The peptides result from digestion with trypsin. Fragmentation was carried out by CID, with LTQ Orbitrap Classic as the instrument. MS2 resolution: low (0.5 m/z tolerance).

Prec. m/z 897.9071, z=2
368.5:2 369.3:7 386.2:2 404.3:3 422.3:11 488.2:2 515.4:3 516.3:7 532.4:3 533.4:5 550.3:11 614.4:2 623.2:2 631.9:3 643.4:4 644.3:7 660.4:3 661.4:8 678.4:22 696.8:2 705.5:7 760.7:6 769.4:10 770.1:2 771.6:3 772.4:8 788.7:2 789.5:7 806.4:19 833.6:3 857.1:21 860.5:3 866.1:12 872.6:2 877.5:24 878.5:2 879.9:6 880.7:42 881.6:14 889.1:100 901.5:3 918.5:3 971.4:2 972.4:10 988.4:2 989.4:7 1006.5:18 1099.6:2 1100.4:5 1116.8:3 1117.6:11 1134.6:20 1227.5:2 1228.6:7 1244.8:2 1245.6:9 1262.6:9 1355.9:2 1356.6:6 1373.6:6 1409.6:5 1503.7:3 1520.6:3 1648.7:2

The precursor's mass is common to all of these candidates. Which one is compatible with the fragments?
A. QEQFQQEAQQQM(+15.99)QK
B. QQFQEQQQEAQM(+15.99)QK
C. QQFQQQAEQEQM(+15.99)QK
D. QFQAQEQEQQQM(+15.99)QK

Result: A, QEQFQQEAQQQM(+15.99)QK.

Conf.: almost certain, 99%
Fragment assignments: 369.3 -> b3-NH3, 386.2 -> b3, 404.3 -> y3-H2O, 422.3 -> y3, 515.4 -> b4-H2O, 516.3 -> b4-NH3, 532.4 -> y4-H2O, 550.3 -> y4, 631.9 -> y10^2, 643.4 -> b5-H2O, 644.3 -> b5-NH3, 660.4 -> y5-H2O, 678.4 -> y5, 705.5 -> y11^2, 769.4 -> y12^2, 772.4 -> b6-NH3, 806.4 -> y6, 860.5 -> y7-NH3, 877.5 -> y7, 878.5 -> y7 isotope, 889.1 -> prec-H2O^2, 901.5 -> b7-NH3, 918.5 -> b7, 972.4 -> b8-NH3, 988.4 -> y8-H2O, 1006.5 -> y8, 1099.6 -> b9-H2O, 1117.6 -> b9, 1134.6 -> y9, 1227.5 -> b10-H2O, 1228.6 -> b10-NH3, 1245.6 -> b10, 1262.6 -> y10, 1356.6 -> b11-NH3, 1373.6 -> b11, 1409.6 -> y11, 1503.7 -> b12-NH3